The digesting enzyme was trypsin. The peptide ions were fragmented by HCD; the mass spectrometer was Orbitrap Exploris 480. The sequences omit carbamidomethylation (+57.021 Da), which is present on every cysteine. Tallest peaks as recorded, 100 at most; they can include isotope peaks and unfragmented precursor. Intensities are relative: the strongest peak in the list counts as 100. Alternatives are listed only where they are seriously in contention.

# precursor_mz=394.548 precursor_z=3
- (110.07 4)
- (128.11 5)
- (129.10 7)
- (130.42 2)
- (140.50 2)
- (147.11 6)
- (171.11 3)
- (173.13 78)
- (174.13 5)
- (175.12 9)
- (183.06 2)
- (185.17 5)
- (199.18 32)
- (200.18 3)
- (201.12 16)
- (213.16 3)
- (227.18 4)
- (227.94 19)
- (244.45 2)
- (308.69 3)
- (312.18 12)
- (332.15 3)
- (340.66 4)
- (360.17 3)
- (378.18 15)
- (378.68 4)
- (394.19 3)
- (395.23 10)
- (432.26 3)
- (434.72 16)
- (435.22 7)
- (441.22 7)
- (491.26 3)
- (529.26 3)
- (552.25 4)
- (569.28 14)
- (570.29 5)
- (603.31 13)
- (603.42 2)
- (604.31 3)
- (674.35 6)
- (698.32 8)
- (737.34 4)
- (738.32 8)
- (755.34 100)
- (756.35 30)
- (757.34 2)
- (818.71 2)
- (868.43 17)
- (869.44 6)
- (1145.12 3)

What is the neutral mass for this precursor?
1180.622 Da, found by subtracting 1.00728 from the m/z and multiplying the difference by 3.

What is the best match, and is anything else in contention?
TVIIGEQEHR
Confidence: 0.99
Runners-up: none

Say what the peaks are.
* 755.34 = y6
* 173.13 = a2
* 199.18 = internal II-CO
* 756.35 = y6 isotope
* 868.43 = y7
* 201.12 = b2
* 434.72 = y7(2+)
* 378.18 = y6(2+)
* 569.28 = y4
* 312.18 = y2
* 175.12 = y1
* 738.32 = y6-NH3
* 698.32 = y5
* 435.22 = y7(2+) isotope
* 441.22 = y3
* 869.44 = y7 isotope
* 174.13 = a2 isotope
* 570.29 = y4 isotope
* 185.17 = internal VI-CO
* 227.18 = internal II
* 378.68 = y6(2+) isotope
* 737.34 = y6-H2O
* 340.66 = y5-H2O(2+)
* 110.07 = imm(H)
* 552.25 = y4-NH3
* 171.11 = internal IG
* 491.26 = y8(2+)
* 213.16 = internal VI
* 200.18 = internal II-CO isotope

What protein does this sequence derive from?
Caytaxin (Atcay, Q8BHE3, Mus musculus), residues 156 to 165; the same sequence is also encoded elsewhere (other genes: 2).

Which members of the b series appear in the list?
b2.

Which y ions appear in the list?
y1, y2, y3, y4, y5, y6, y7 and y8.

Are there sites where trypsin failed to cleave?
No site was missed.